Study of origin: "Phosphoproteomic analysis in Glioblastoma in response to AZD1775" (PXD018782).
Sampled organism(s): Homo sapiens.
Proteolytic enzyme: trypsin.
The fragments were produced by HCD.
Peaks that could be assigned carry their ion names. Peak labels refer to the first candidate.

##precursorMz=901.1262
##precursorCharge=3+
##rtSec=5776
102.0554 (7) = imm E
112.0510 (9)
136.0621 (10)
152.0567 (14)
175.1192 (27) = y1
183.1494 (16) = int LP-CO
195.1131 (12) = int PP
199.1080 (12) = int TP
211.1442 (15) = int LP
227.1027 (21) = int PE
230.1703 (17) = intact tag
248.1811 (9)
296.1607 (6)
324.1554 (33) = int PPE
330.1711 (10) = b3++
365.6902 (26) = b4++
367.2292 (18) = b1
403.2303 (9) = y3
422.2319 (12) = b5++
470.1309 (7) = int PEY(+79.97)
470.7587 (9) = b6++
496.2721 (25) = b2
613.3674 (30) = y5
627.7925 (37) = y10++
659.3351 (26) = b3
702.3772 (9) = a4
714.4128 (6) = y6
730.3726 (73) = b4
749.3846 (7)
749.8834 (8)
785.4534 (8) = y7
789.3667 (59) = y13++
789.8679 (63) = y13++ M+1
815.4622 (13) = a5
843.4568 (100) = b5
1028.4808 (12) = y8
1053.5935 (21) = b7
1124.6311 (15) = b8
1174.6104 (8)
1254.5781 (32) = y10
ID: (+229.16)-HEYALPLAPPEPEY(+79.97)ATPIVER (almost certain)
Mods: a TMT 6/10/11-plex tag on the N-terminus and phosphorylation on Y14; Chemical formula: C119[13C]4H187N27[15N]O38P; Theoretical neutral mass: 2700.3403 Da; Error: +6.1 ppm; Backbone bonds with an ion: 15 of 20; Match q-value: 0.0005; Organism: Homo sapiens; Neutral mass: 2700.357 Da